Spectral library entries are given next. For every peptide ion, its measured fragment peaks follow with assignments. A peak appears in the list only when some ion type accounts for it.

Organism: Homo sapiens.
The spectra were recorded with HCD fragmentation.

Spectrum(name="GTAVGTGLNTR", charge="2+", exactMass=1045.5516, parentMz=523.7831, mzs=[141.066,143.118,158.093,159.076,171.113,175.119,212.103,216.098,230.114,259.140,276.166,301.186,329.182,350.690,373.184,390.211,400.224,435.742,469.241,503.295,560.315,661.365,700.374,718.384,799.443,817.452,888.485], intensities=[12,10,2,3,4,14,43,1,16,1,5,10,4,7,1,4,5,3,1,5,19,15,13,100,4,23,10], ion=["b2-H2O","AV-CO internal","y1-NH3","b2","AV internal","y1","b3-H2O","NT internal","b3","y2-NH3","y2","a4","b4","y7-H2O 2+","y3-NH3","y3","y8-H2O 2+","y9-H2O 2+","b6-H2O","y4","y5","y6","y7-H2O","y7","y8-H2O","y8","y9"])
Confidence: 0.99

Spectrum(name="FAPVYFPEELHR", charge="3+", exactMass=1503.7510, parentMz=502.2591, mzs=[120.081,136.076,158.092,175.119,191.118,219.112,268.648,295.151,312.177,356.145,360.190,390.703,408.236,425.263,507.261,536.295,554.304,665.340,683.350,780.400,927.472,1090.530], intensities=[96,47,12,48,49,12,6,13,25,12,39,42,12,20,19,7,47,7,30,100,28,26], ion=["Imm-F","Imm-Y","y1-NH3","y1","a2","b2","y4-H2O 2+","y2-NH3","y2","PEE internal","PVY internal","y6 2+","y3-NH3","y3","PVYF internal","y4-H2O","y4","y5-H2O","y5","y6","y7","y8"])
Confidence: 0.99

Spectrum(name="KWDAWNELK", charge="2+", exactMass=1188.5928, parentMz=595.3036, mzs=[84.045,84.081,86.097,87.056,101.108,102.055,129.102,130.086,147.113,159.092,242.186,260.196,287.185,298.154,315.182,357.176,371.230,373.148,389.238,430.211,487.195,503.282,522.737,586.788,687.320,689.360,760.397,784.336,875.423,902.415,913.388,930.404,1043.492,1061.503], intensities=[5,100,56,4,12,10,100,17,32,21,3,21,3,14,5,2,4,5,4,4,3,9,2,13,3,8,19,4,40,3,5,13,4,39], ion=["Imm-E-H2O","Imm-K-NH3","Imm-L/I","Imm-N","a1","Imm-E","y1-H2O","y1-NH3","y1","Imm-W","y2-H2O","y2","a2","b2-NH3","b2","NEL internal","y3-H2O","WDA internal","y3","b3","DAWN internal","y4","y8-NH3 2+","parent-NH3 2+","b5","y5","y6","b6-NH3","y7","a7","b7-NH3","b7","b8","y8"])
Confidence: 0.99